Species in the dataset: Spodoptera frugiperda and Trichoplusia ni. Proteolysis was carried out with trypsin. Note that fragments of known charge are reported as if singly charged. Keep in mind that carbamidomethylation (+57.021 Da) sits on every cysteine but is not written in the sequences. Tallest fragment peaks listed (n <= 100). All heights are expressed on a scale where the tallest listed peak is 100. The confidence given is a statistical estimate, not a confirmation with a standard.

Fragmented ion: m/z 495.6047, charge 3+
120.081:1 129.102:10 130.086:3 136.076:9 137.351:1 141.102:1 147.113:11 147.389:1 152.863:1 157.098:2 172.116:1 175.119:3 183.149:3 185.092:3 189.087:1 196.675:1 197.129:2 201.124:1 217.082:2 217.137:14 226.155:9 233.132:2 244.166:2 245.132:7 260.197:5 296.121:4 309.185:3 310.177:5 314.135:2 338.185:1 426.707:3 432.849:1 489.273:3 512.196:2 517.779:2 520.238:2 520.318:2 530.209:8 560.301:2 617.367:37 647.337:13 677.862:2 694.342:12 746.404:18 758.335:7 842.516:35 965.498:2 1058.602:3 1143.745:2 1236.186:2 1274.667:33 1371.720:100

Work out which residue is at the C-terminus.
That is lysine (K).

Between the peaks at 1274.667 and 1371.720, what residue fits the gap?
With a residue mass of 97.053, proline (P) matches the gap of 97.053.

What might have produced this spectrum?
LPSESEPKPPLYK
Confidence in the match: confident, 99%

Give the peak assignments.
- y12, 1371.720
- y5, 617.367
- y7, 842.516
- y11, 1274.667
- y1, 147.113
- y1-H2O, 129.102
- Y immonium, 136.076
- internal-PK, 226.155
- internal-PSESE, 530.209
- y2, 310.177
- y5 2+, 309.185
- internal-PS, 185.092
- y1-NH3, 130.086
- a2, 183.149
- y4, 520.318
- internal-SE, 217.082
- b9, 965.498
- internal-PSE, 314.135
- internal-PS-CO, 157.098
- internal-SE-CO, 189.087

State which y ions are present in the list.
y1, y2, y4, y5, y7, y11 and y12.

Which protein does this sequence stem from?
Large ribosomal subunit protein eL20 (RpL18A, Q8WQI7, Spodoptera frugiperda), residues 17 to 29 (shared; other genes: 1).

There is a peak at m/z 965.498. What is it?
The peak at m/z 965.498 is b9: the first 9 residues (LPSESEPKP), charge 1+.